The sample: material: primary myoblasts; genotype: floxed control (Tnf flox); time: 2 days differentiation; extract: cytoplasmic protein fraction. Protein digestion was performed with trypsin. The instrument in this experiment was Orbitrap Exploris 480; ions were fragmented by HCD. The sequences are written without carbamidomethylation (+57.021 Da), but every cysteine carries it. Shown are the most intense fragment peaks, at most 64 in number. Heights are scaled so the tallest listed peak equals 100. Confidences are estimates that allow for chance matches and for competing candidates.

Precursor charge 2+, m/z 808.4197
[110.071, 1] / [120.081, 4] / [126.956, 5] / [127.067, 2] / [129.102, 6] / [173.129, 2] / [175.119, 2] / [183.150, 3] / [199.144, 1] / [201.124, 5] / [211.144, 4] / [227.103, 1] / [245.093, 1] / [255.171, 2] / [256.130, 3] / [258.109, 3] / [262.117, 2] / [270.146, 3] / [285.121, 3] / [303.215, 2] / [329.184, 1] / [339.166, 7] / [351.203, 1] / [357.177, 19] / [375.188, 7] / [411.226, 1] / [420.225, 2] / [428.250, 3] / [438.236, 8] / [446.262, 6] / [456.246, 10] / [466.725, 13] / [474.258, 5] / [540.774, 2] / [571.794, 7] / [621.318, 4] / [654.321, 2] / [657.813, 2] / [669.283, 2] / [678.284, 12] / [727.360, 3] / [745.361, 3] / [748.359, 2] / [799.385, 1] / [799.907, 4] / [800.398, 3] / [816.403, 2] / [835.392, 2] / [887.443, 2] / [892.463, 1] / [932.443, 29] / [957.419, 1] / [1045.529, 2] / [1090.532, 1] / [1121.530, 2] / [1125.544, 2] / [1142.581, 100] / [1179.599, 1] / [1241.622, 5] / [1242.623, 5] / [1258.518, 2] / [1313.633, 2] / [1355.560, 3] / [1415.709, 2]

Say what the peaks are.
175.119	y1 +R
748.359	y8
835.392	y9 +S
932.443	y10 +P
466.725	y10++
1045.529	y11 +L
1142.581	y12 +P
571.794	y12++
1415.709	y15 +SSV
201.124	b2 +VT
375.188	b4 +SS
474.258	b5 +V
270.146	b3-H2O
357.177	b4-H2O
456.246	b5-H2O
173.129	a2
446.262	a5
799.907	parent-NH3++
183.150	internal PL-CO
211.144	internal PL

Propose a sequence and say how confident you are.
VTSSVPLPSGGTSSPSR 0.99

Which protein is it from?
Sorting nexin-17 (Snx17, Q8BVL3), residues 323 to 339.

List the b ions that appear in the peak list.
b2, b4 and b5.

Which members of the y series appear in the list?
y1, y8, y9, y10, y11, y12 and y15.